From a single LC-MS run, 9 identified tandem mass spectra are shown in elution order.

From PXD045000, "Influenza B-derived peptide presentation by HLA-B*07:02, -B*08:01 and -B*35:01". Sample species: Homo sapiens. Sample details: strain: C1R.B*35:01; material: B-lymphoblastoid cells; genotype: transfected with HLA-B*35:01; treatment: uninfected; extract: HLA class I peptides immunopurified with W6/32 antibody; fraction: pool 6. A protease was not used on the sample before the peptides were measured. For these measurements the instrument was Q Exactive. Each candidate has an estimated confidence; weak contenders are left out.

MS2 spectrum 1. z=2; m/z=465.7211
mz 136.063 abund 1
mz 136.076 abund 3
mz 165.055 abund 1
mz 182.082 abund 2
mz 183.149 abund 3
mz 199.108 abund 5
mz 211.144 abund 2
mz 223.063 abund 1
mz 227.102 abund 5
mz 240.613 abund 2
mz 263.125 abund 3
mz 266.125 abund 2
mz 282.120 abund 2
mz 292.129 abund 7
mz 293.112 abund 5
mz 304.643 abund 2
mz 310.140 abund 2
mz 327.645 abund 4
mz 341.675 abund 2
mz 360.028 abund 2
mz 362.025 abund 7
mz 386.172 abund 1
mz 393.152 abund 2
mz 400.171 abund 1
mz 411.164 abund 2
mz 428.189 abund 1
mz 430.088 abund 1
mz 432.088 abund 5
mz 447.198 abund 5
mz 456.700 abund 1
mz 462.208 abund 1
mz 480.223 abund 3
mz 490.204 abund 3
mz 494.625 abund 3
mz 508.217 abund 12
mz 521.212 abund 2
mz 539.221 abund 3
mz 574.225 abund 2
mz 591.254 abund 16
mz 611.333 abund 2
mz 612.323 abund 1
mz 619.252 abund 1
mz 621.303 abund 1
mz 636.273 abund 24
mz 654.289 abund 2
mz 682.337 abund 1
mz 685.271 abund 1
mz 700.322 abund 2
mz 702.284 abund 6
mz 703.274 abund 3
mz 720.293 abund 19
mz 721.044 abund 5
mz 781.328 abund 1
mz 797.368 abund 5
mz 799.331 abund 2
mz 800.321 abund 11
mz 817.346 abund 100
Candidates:
* IPEGSHQY	0.99
Precursor mass error: +3.6 ppm
Peak assignments: 182.082 is y1; 310.140 is y2; 447.198 is y3; 591.254 is y5; 720.293 is y6; 817.346 is y7; 211.144 is b2; 621.303 is b6; 292.129 is y2-H2O; 293.112 is y2-NH3; 574.225 is y5-NH3; 702.284 is y6-H2O; 703.274 is y6-NH3; 799.331 is y7-H2O; 800.321 is y7-NH3; 400.171 is y7-H2O++; 183.149 is a2; 199.108 is int(PE-CO); 227.102 is int(PE); 266.125 is int(HQ); 282.120 is int(GSH); 411.164 is int(EGSH); 508.217 is int(PEGSH); 636.273 is int(PEGSHQ); 136.076 is Imm-Y

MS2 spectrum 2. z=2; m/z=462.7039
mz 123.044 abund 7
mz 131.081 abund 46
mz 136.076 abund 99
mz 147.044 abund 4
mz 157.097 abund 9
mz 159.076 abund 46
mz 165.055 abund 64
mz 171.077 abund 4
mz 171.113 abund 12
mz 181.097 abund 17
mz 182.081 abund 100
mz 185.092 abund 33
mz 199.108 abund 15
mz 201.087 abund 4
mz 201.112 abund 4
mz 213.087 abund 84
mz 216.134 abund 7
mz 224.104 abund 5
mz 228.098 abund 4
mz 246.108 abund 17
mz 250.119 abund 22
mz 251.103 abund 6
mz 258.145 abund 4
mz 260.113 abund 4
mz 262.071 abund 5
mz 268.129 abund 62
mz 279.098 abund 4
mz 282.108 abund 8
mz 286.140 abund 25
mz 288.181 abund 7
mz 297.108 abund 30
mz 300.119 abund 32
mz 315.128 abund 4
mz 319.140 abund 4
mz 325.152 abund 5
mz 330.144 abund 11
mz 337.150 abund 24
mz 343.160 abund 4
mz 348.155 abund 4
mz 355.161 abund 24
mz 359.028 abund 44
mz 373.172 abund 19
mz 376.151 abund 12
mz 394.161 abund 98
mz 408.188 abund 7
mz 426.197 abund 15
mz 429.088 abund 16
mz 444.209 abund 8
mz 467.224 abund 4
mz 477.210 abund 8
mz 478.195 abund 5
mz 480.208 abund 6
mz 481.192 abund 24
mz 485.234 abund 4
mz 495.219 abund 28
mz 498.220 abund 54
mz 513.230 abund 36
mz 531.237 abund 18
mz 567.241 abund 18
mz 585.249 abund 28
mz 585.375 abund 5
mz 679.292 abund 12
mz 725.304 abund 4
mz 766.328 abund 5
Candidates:
* SASPTSPDY	0.99
Precursor mass error: +6.5 ppm | Organism: Homo sapiens
Peak assignments: 182.081 is y1; 297.108 is y2; 394.161 is y3; 481.192 is y4; 679.292 is y6; 766.328 is y7; 159.076 is b2; 246.108 is b3; 343.160 is b4; 444.209 is b5; 531.237 is b6; 279.098 is y2-H2O; 376.151 is y3-H2O; 228.098 is b3-H2O; 325.152 is b4-H2O; 426.197 is b5-H2O; 513.230 is b6-H2O; 725.304 is b8-H2O; 131.081 is a2; 157.097 is int(SP-CO); 171.113 is int(PT-CO); 181.097 is int(PT-H2O); 185.092 is int(SP); 199.108 is int(PT); 213.087 is int(PD); 268.129 is int(SPT-H2O); 282.108 is int(SPD-H2O); 286.140 is int(SPT); 300.119 is int(SPD); 373.172 is int(SPTS); 498.220 is int(PTSPD); 136.076 is Imm-Y

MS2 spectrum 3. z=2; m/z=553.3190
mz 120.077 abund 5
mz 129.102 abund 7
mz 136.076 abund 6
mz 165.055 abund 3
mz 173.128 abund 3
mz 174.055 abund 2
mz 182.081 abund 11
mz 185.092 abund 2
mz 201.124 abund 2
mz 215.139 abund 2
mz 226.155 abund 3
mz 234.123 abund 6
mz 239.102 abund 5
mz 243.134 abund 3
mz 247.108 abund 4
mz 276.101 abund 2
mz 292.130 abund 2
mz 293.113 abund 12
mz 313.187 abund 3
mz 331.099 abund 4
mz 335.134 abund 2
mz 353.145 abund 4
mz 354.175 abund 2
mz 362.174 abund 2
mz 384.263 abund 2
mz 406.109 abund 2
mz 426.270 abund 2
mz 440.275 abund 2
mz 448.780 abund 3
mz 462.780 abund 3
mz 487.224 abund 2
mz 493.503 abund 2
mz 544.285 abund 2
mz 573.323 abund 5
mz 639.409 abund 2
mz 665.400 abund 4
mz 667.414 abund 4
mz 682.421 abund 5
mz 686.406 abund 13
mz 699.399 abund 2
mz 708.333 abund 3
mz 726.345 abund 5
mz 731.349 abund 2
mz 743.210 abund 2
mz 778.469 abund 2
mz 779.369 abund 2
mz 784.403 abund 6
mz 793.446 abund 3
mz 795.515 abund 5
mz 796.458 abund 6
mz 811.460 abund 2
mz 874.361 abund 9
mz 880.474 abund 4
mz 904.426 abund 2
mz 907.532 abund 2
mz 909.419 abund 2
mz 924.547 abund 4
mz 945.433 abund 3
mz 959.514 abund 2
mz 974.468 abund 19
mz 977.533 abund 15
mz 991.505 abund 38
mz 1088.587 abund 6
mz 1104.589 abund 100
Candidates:
* KPSKLQLEY	0.99
Precursor mass error: +5.0 ppm | Organism: Homo sapiens
Peak assignments: 182.081 is y1; 793.446 is y6; 880.474 is y7; 977.533 is y8; 226.155 is b2; 313.187 is b3; 682.421 is b6; 795.515 is b7; 924.547 is b8; 462.780 is b8++; 293.113 is y2-H2O; 959.514 is y8-H2O; 665.400 is b6-NH3; 778.469 is b7-NH3; 907.532 is b8-NH3; 426.270 is int(PSKL); 667.414 is int(PSKLQL); 136.076 is Imm-Y

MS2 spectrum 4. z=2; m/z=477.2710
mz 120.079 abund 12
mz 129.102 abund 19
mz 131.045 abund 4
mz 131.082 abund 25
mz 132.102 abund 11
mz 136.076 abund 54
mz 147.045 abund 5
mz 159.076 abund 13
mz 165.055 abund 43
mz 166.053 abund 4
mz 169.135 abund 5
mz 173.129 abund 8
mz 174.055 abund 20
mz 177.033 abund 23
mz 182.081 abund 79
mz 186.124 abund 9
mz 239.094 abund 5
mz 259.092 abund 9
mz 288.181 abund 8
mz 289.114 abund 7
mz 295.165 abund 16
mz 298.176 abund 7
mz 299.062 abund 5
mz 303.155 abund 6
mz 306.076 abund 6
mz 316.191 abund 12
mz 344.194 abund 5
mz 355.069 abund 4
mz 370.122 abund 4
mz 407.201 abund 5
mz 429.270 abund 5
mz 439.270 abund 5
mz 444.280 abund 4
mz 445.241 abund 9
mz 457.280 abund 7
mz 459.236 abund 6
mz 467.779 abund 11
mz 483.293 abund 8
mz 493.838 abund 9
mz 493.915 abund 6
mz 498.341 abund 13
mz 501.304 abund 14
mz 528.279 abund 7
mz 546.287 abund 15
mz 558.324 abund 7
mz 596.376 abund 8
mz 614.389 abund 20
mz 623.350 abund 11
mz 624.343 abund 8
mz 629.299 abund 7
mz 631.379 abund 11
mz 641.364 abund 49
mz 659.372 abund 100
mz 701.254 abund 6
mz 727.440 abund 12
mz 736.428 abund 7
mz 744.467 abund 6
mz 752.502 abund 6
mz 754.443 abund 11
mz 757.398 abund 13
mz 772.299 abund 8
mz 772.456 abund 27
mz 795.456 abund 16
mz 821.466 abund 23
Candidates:
* SAGKTTLLY	0.99
Precursor mass error: +4.7 ppm | Organism: Homo sapiens
Peak assignments: 182.081 is y1; 295.165 is y2; 795.456 is y7; 159.076 is b2; 344.194 is b4; 445.241 is b5; 546.287 is b6; 659.372 is b7; 772.456 is b8; 528.279 is b6-H2O; 641.364 is b7-H2O; 754.443 is b8-H2O; 131.082 is a2; 631.379 is a7; 186.124 is int(GK); 429.270 is int(TTLL); 444.280 is int(KTTL); 136.076 is Imm-Y

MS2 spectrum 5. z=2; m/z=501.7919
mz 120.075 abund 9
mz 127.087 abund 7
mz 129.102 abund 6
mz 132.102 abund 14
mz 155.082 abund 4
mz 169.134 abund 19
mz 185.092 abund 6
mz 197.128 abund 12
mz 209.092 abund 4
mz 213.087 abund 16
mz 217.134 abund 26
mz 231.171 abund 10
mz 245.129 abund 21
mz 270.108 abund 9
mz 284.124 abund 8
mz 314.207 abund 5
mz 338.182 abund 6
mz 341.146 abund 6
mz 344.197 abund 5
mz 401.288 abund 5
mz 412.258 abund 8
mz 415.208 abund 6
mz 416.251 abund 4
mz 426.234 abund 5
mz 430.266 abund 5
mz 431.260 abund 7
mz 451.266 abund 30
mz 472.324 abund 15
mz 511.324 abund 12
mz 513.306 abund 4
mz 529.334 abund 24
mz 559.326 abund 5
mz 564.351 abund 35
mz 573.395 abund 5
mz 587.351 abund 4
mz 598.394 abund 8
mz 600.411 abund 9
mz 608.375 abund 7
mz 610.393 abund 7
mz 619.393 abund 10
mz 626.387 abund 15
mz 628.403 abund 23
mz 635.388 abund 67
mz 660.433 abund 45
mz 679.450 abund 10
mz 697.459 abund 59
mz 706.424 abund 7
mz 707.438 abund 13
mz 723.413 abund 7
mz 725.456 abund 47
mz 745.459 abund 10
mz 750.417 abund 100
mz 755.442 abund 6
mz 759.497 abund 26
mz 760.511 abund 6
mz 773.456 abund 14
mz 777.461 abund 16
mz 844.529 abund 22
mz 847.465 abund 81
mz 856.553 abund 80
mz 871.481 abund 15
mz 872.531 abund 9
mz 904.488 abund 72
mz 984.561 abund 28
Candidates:
* QPASFAIRL	0.90
Precursor mass error: +3.4 ppm | Organism: Homo sapiens
Peak assignments: 132.102 is y1; 401.288 is y3; 472.324 is y4; 619.393 is y5; 706.424 is y6; 777.461 is y7; 871.481 is b8; 209.092 is b2-NH3
Apparently also in the isolation window: FPVSKTLVL/2 at m/z 502.31, with 231.171 is y2; 245.129 is b2; 344.197 is b3; 559.326 is b5; 573.395 is y5; 660.433 is y6; 759.497 is y7; 773.456 is b7; 856.553 is y8

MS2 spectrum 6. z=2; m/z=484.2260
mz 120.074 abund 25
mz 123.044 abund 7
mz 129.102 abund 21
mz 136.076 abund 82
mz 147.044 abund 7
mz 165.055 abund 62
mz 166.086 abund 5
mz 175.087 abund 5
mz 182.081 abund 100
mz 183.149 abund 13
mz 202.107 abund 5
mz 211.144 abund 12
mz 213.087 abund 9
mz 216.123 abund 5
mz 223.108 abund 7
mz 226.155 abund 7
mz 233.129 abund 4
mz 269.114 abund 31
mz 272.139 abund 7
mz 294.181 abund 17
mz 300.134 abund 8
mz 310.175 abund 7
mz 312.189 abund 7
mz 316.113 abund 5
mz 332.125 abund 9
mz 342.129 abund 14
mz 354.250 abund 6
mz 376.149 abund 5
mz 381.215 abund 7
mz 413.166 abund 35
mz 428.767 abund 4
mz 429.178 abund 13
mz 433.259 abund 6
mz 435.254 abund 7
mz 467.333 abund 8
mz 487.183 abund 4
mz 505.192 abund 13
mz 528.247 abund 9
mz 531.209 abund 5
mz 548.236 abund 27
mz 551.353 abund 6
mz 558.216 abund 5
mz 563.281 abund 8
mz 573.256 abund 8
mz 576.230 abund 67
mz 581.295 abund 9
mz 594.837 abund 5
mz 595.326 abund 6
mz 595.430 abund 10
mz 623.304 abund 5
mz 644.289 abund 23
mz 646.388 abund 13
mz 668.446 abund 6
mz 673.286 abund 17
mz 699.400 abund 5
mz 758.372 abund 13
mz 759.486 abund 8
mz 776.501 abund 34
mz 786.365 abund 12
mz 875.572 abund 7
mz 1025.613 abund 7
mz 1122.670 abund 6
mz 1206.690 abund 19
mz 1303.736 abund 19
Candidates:
* YPDEAPLY	0.95
Precursor mass error: +4.1 ppm | Organism: Homo sapiens
Peak assignments: 182.081 is y1; 376.149 is b3; 505.192 is b4; 576.230 is b5; 673.286 is b6; 786.365 is b7; 487.183 is b4-H2O; 558.216 is b5-H2O; 233.129 is a2; 548.236 is a5; 758.372 is a7; 316.113 is int(DEA); 342.129 is int(PDE); 413.166 is int(PDEA); 623.304 is int(PDEAPL); 136.076 is Imm-Y

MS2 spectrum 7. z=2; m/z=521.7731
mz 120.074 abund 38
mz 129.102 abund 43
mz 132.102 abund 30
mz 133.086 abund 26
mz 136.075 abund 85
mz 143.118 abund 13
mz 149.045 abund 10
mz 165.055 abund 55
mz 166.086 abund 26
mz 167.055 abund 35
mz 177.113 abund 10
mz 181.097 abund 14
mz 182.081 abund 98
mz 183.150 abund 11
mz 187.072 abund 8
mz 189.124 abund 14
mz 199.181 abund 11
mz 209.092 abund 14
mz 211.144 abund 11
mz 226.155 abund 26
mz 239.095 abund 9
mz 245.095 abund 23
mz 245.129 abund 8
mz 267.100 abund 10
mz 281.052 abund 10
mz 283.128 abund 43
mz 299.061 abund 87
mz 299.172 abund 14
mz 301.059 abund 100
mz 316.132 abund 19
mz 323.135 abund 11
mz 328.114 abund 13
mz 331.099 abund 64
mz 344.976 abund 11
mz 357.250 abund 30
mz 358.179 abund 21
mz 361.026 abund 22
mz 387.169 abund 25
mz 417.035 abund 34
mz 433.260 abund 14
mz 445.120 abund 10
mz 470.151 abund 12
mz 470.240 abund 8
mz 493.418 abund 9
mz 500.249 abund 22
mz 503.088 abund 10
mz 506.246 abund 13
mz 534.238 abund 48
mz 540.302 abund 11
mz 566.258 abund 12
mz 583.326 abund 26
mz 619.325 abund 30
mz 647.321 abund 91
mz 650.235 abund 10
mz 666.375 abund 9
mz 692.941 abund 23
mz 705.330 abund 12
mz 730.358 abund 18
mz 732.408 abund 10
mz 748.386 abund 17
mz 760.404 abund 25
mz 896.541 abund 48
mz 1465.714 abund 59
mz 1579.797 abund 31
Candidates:
* IPAM(+15.99)AFITY	0.98
Precursor mass error: +10.7 ppm | Organism: Homo sapiens
Peak assignments: 182.081 is y1; 283.128 is y2; 211.144 is b2; 500.249 is b5; 647.321 is b6; 760.404 is b7; 583.326 is b6-CH4SO; 183.150 is a2; 619.325 is a6; 732.408 is a7; 316.132 is int(PAM(+15.99)); 387.169 is int(PAM(+15.99)A); 534.238 is int(PAM(+15.99)AF); 136.075 is Imm-Y

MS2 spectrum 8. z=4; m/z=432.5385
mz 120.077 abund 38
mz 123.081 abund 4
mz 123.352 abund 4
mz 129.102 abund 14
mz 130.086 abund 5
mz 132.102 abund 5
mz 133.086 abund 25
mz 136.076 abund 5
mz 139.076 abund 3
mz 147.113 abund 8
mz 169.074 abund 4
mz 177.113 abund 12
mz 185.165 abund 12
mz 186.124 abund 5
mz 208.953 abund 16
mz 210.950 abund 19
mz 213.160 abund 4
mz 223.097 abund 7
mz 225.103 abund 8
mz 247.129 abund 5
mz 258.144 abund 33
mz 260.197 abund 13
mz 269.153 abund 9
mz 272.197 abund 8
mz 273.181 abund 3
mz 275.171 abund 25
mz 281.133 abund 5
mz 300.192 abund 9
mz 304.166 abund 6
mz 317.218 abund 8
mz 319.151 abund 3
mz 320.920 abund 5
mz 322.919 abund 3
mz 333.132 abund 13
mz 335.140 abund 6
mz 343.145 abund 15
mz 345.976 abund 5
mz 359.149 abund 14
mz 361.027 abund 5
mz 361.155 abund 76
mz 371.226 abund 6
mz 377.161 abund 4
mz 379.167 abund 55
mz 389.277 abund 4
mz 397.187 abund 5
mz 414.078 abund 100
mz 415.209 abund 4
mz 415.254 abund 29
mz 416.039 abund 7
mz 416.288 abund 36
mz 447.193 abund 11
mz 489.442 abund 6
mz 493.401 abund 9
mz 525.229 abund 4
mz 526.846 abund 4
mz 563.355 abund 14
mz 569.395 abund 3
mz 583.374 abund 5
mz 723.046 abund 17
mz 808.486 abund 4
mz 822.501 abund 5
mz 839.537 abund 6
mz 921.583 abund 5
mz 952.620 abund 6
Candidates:
* VLKEIKILNIFGVIK	0.90
Precursor mass error: +7.4 ppm | Organism: Homo sapiens
Peak assignments: 147.113 is y1; 260.197 is y2; 416.288 is y4; 563.355 is y5; 213.160 is b2; 129.102 is y1-H2O; 130.086 is y1-NH3; 185.165 is a2

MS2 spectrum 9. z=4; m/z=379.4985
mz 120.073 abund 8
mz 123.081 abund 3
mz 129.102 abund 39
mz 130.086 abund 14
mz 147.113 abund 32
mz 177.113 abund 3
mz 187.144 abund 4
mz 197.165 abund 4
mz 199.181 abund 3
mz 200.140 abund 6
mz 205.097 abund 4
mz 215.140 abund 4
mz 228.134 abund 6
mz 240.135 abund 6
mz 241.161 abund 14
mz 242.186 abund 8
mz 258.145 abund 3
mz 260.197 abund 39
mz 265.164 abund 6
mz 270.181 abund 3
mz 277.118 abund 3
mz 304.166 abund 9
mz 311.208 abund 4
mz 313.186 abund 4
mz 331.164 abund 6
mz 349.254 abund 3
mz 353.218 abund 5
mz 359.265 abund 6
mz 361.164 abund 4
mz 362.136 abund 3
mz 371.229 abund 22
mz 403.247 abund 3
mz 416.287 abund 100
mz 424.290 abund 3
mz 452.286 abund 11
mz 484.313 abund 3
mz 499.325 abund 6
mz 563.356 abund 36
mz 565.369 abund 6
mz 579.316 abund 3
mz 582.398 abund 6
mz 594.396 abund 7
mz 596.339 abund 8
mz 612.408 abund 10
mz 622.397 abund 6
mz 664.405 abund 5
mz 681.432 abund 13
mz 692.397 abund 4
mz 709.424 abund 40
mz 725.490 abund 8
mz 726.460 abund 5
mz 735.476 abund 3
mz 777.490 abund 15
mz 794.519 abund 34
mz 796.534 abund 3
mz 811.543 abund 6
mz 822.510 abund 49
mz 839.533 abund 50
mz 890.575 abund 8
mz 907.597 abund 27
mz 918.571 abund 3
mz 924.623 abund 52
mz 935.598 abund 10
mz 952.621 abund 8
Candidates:
* KEIKILNIFGVIK	0.99
Precursor mass error: +3.5 ppm | Organism: Homo sapiens
Peak assignments: 147.113 is y1; 260.197 is y2; 359.265 is y3; 416.287 is y4; 563.356 is y5; 452.286 is y8++; 258.145 is b2; 371.229 is b3; 499.325 is b4; 612.408 is b5; 725.490 is b6; 839.533 is b7; 952.621 is b8; 129.102 is y1-H2O; 130.086 is y1-NH3; 242.186 is y2-H2O; 240.135 is b2-H2O; 353.218 is b3-H2O; 177.113 is b3-H2O++; 241.161 is b4-H2O++; 594.396 is b5-H2O; 822.510 is b7-NH3; 935.598 is b8-NH3; 811.543 is a7; 924.623 is a8; 200.140 is int(LN-CO); 205.097 is int(FG); 228.134 is int(LN); 270.181 is int(GVI); 304.166 is int(FGV); 484.313 is int(EIKI)